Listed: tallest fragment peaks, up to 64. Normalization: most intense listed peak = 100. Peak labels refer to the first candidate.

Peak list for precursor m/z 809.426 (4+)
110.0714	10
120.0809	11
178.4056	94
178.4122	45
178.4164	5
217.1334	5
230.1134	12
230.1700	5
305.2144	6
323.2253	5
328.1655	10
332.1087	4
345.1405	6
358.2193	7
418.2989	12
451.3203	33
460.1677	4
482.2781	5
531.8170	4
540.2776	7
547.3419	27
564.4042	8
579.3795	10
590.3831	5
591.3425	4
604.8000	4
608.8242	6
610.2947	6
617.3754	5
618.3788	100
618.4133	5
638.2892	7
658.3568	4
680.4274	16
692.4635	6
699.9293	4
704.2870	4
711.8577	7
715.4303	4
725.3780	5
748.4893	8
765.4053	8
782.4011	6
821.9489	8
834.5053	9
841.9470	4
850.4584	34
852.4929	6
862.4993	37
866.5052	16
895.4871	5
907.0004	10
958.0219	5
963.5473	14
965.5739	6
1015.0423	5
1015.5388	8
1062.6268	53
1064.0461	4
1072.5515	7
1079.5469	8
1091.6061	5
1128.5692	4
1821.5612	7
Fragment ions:
- y1 +K(tmtpro), 451.3203
- y2 +Q, 579.3795
- y3 +T, 680.4274
- y4 +W, 866.5052
- y5 +V, 965.5739
- y6 +P, 1062.6268
- y6^2, 531.8170
- y10^2, 765.4053
- y11^2 +L, 821.9489
- y12^2 +G, 850.4584
- y13^2 +L, 907.0004
- y15^2 +DT, 1015.0423
- y16^2 +D, 1072.5515
- b1 +(tmtpro)-L, 418.2989
- b2 +E, 547.3419
- b3 +A, 618.3788
- b4 +P, 715.4303
- b5 +F, 862.4993
- b6 +T, 963.5473
- b7 +Q, 1091.6061
- y7-H2O^2, 591.3425
- y12-NH3^2, 841.9470
- y16-NH3^2, 1064.0461
- a3, 590.3831
- a5, 834.5053
- int. TQ, 230.1134
- int. DDT, 332.1087
- int. TQD, 345.1405
- int. TQDD, 460.1677
- int. PFTQDD, 704.2870
- Imm-H, 110.0714
- Imm-F, 120.0809
- intact tag, 305.2144
- y15^2 iso1, 1015.5388
Candidates:
#1 (tmtpro)-LEAPFTQDDTLGLENSHPVWTQK(tmtpro) 99%
Modified residues: a TMTpro tag on the N-terminus and a TMTpro tag on K23; Formula: C133[13C]14H226N32[15N]4O45; Bond coverage: 18 of 22; Protein: Transforming acidic coiled-coil-containing protein 3 (TACC3, Q9Y6A5); Species: Homo sapiens; Measured neutral mass: 3233.675 Da
Likely interfering peptide: (tmtpro)-GFSEGLWEIENNPTVK(tmtpro)/3 at m/z 810.11, with b4 725.3780, y4 748.4893, b5 782.4011, b6 895.4871

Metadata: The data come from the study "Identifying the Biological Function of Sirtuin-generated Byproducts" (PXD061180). The specimen is from Homo sapiens. Experimental condition: strain: HCT116; material: cell lysate; extract: soluble fraction after 48-58 °C heat gradient; multiplexed treatments: water control, O-acetyl-ADP-ribose, ADP-ribose, nicotinamide, NAD, AMP (1 mM each). enzyme=trypsin. MS instrument: Orbitrap Fusion Lumos | fragmentation: HCD.